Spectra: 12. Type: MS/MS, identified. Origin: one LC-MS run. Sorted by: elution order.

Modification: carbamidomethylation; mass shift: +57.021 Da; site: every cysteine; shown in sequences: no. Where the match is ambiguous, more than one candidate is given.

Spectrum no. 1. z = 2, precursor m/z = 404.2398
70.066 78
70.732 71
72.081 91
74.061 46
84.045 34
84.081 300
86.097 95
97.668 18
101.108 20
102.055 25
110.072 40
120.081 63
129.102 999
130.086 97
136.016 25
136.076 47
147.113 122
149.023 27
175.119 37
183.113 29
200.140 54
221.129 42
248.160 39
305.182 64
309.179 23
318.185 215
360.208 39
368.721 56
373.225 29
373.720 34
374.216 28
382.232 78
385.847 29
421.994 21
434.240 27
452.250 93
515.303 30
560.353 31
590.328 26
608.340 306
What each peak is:
y(1) +K 147.11
y(2) +T 248.16
y(3) +G 305.18
y(4) +F 452.25
y(6) +GV 608.34
y(7)(2+) +K 368.72
b(2) +AK 200.14
y(1)-18 129.10
y(1)-17 130.09
y(4)-18 434.24
y(6)-18 590.33
y(7)-17(2+) 360.21
b(2)-17 183.11
V immonium 72.08
T immonium 74.06
K-17 immonium 84.08
K immonium 101.11
F immonium 120.08
Candidate sequences:
#1 AKGVFGTK, probable

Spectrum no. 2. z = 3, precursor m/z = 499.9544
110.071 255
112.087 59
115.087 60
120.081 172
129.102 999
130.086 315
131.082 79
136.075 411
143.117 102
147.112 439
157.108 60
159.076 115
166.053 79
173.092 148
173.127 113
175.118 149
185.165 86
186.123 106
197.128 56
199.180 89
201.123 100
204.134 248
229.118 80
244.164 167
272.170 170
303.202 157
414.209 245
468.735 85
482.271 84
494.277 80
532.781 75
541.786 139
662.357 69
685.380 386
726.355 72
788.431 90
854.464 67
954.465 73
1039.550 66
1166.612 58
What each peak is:
y(1) +K 147.11
y(2) +G 204.13
y(3) +V 303.20
y(15)(2+) 685.38
b(12)(2+) 541.79
y(1)-18 129.10
y(1)-17 130.09
y(2)-18 186.12
b(12)-18(2+) 532.78
prec-17(3+) 494.28
R-17 immonium 112.09
Candidate sequences:
#1 KPGRGGNVSAASIVGK, probable

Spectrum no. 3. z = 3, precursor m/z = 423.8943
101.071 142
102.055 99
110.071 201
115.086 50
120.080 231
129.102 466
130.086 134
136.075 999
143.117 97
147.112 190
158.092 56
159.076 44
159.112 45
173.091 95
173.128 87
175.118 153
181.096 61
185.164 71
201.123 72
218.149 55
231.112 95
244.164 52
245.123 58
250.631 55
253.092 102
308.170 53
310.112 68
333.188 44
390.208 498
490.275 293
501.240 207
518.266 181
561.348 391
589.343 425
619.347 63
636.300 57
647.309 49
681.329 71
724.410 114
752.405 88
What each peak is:
y(1) +R 175.12
y(3) +AS 333.19
y(4) +G 390.21
y(5) +Q 518.27
y(6) +Y 681.33
b(4) 490.28
b(5) +V 589.34
b(6) +Y 752.41
y(1)-17 158.09
y(2)-17 245.12
y(5)-17 501.24
y(5)-18(2+) 250.63
a(5) 561.35
a(6) 724.41
internal-AS 159.08
Q immonium 101.07
Y immonium 136.08
Candidate sequences:
#1 RIYGVYQGASR, secure

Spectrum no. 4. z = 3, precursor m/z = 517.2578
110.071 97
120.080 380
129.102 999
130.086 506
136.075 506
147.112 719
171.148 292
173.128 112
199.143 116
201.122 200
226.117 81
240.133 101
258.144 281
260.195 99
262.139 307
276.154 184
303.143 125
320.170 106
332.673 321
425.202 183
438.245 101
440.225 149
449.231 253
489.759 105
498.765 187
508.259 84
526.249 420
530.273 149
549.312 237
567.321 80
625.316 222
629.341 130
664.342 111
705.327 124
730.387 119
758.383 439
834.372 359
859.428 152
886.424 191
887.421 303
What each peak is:
y(1) +K 147.11
y(2) +D 262.14
y(3) +Y 425.20
y(4) +T 526.25
y(5) +V 625.32
y(8) +GGF 886.42
b(2) +YR 320.17
b(4) +TK 549.31
b(5) +D 664.34
b(5)(2+) 332.67
y(1)-18 129.10
y(1)-17 130.09
b(2)-17 303.14
internal-VT-28 173.13
internal-VT 201.12
F immonium 120.08
Y immonium 136.08
Candidate sequences:
#1 YRTKDGGFVTYDK, secure

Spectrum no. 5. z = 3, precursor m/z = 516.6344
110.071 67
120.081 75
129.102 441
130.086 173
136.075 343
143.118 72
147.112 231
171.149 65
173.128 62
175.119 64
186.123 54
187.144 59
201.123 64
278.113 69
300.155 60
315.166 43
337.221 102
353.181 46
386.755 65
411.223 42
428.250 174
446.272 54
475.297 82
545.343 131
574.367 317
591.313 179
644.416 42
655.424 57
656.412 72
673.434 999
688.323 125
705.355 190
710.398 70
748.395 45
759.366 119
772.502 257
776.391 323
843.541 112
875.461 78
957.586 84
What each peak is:
y(1) +K 147.11
y(4) +RTA 475.30
y(5) +V 574.37
y(6) +V 673.43
y(6)(2+) 337.22
y(7) +V 772.50
y(7)(2+) 386.76
y(8) +A 843.54
y(9) +N 957.59
y(13)(2+) 710.40
b(2) +KG 186.12
b(3) +E 315.17
b(4) +I 428.25
b(5) +Y 591.31
b(6) +N 705.36
b(6)(2+) 353.18
b(7) +A 776.39
b(8) +V 875.46
y(1)-18 129.10
y(1)-17 130.09
y(2)-17 201.12
y(6)-18 655.42
y(6)-17 656.41
b(4)-17 411.22
b(6)-17 688.32
b(7)-17 759.37
a(7) 748.40
internal-YN 278.11
internal-GEI 300.16
Y immonium 136.08
Candidate sequences:
#1 KGEIYNAVVVRTAK, secure

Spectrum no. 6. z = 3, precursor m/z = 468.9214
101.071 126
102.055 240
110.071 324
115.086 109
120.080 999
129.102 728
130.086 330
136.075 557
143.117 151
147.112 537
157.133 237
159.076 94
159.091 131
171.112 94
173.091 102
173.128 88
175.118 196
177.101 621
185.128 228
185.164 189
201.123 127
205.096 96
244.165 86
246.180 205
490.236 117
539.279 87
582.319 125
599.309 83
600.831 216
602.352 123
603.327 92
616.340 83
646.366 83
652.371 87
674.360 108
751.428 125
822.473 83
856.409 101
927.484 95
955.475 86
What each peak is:
y(1) +K 147.11
y(2) +V 246.18
y(3)(2+) +V 173.13
y(6) +EGA 602.35
y(11)(2+) 600.83
b(2) +GF 205.10
b(4) +ER 490.24
b(5) +I 603.33
b(6) +A 674.36
y(1)-18 129.10
y(1)-17 130.09
a(2) 177.10
a(6) 646.37
internal-AV-28 143.12
internal-IA-28 157.13
internal-AV 171.11
internal-IA 185.13
E immonium 102.06
F immonium 120.08
Candidate sequences:
#1 GFERIAEEGAVVK, secure

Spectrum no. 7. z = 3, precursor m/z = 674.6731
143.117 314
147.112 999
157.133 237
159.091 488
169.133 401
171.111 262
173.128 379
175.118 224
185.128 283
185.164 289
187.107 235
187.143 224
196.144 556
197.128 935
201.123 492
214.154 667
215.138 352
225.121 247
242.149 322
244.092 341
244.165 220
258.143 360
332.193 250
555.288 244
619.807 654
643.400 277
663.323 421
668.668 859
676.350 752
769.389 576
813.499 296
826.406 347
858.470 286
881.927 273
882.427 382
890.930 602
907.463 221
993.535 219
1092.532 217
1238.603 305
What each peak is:
y(1) +K 147.11
y(3) +GQ 332.19
y(7) 907.46
y(9)(2+) +TT 555.29
y(10) +E 1238.60
y(10)(2+) 619.81
y(11)(2+) +I 676.35
y(12)(2+) +W 769.39
y(13)(2+) +N 826.41
y(14)(2+) +E 890.93
b(2) +QI 242.15
y(2)-17 258.14
y(9)-17 1092.53
y(14)-18(2+) 881.93
b(2)-17 225.12
a(2) 214.15
prec-18(3+) 668.67
internal-EN 244.09
W immonium 159.09
y(14)-18(2+) M+1 882.43
Candidate sequences:
#1 QIENWIETTRQQYGQK, secure

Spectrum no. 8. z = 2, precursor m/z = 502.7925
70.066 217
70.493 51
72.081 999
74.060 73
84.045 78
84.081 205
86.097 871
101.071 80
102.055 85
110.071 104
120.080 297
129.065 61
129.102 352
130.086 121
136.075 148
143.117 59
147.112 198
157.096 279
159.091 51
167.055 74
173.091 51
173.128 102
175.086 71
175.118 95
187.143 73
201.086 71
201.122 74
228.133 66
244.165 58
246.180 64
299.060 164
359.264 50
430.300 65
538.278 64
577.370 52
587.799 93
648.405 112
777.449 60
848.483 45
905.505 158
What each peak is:
y(1) +K 147.11
y(2) +V 246.18
y(3) +L 359.26
y(4) +A 430.30
y(5) +F 577.37
y(6) +A 648.41
y(7) +E 777.45
y(8) +A 848.48
y(9) +G 905.51
b(2) +VG 157.10
b(3) +A 228.13
y(1)-17 130.09
a(2) 129.10
internal-GA-28 101.07
internal-GA 129.07
internal-AE-28 173.09
internal-AE 201.09
V immonium 72.08
E-18 immonium 84.05
K-17 immonium 84.08
L/I immonium 86.10
E immonium 102.06
F immonium 120.08
Candidate sequences:
#1 VGAEAFALVK, secure

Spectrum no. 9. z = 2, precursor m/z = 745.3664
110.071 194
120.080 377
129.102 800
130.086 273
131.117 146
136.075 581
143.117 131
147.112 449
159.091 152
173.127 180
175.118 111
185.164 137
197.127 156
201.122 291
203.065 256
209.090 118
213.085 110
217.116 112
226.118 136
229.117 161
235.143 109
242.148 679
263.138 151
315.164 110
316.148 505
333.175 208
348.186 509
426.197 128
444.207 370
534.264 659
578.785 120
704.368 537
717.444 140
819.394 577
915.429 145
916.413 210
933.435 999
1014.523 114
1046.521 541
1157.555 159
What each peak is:
y(1) +K 147.11
y(4) +GGS 348.19
y(5) +W 534.26
y(7) +GI 704.37
y(8) +D 819.39
y(9) +N 933.44
y(10) +I 1046.52
b(2) +SD 203.07
b(3) +L 316.15
b(4) +Q 444.21
y(1)-18 129.10
y(1)-17 130.09
y(2)-17 217.12
y(9)-18 915.43
y(9)-17 916.41
y(11)-17 1157.56
y(11)-18(2+) 578.79
b(4)-18 426.20
internal-DL-28 201.12
internal-DL 229.12
internal-LQ 242.15
W immonium 159.09
Candidate sequences:
#1 SDLQINDGIWGGSK, secure

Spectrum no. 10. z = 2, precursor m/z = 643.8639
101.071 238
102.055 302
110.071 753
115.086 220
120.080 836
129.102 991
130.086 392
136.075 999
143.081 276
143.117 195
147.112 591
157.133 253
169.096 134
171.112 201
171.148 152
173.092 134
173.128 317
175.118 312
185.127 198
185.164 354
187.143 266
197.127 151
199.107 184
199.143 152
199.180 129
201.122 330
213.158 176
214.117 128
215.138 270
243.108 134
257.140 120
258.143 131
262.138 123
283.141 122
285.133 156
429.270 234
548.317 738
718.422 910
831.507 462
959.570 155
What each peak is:
y(1) +R 175.12
y(4) +PLY 548.32
y(6) +GI 718.42
y(7) +L 831.51
y(8) +Q 959.57
b(2) +AA 143.08
b(3) +A 214.12
a(2) 115.09
Q immonium 101.07
Y immonium 136.08
Candidate sequences:
#1 AAANQLGIPLYR, secure

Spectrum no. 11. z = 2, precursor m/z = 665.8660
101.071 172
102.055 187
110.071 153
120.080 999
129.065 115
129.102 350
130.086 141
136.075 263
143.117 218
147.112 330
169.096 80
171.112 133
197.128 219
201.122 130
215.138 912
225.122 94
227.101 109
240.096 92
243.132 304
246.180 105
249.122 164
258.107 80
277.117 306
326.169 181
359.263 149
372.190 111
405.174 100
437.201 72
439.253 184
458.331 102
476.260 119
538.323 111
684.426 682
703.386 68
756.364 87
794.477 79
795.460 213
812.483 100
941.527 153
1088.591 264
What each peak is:
y(1) +K 147.11
y(2) +V 246.18
y(3) +L 359.26
y(4) +V 458.33
y(6) +PE 684.43
y(7) +Q 812.48
y(8) +E 941.53
y(9) +F 1088.59
b(2) +EI 243.13
y(1)-18 129.10
y(1)-17 130.09
y(7)-18 794.48
y(7)-17 795.46
b(2)-18 225.12
b(3)-18 372.19
a(1) 102.06
a(2) 215.14
internal-PE 227.10
internal-EQ-18 240.10
internal-FE-28 249.12
internal-EQ 258.11
internal-FE 277.12
internal-PEV 326.17
internal-FEQ 405.17
internal-PEVL 439.25
internal-PEVLV 538.32
Q immonium 101.07
F immonium 120.08
Candidate sequences:
#1 EIFEQPEVLVK, secure

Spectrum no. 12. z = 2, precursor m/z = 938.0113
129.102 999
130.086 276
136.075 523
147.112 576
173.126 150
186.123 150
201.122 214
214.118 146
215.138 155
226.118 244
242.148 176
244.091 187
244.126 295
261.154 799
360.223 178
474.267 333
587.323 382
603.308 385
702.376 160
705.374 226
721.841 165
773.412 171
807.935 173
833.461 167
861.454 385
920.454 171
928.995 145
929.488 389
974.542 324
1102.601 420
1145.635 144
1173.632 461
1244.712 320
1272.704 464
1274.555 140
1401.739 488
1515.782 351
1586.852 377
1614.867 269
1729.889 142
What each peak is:
y(1) +K 147.11
y(2) +N 261.15
y(3) +V 360.22
y(4) +N 474.27
y(5) +E 603.31
y(6) +V 702.38
y(7) +A 773.41
b(6) 705.37
b(8) +GV 861.45
b(9) +L 974.54
b(10) +Q 1102.60
b(11) +A 1173.63
b(11)(2+) 587.32
b(12) +V 1272.70
b(13) +E 1401.74
b(14) +N 1515.78
b(15) +V 1614.87
b(15)(2+) 807.94
y(1)-18 129.10
y(1)-17 130.09
y(2)-17 244.13
a(8) 833.46
a(11) 1145.64
a(12) 1244.71
a(15) 1586.85
prec-18(2+) 929.00
prec-17(2+) 929.49
internal-NV-28 186.12
internal-NV 214.12
internal-LQ 242.15
internal-EN 244.09
Y immonium 136.08
Candidate sequences:
#1 SRYLGQGVLQAVENVNK, secure

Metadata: The proteins underwent trypsin digestion. Recorded with HCD fragmentation (instrument: Q Exactive Plus).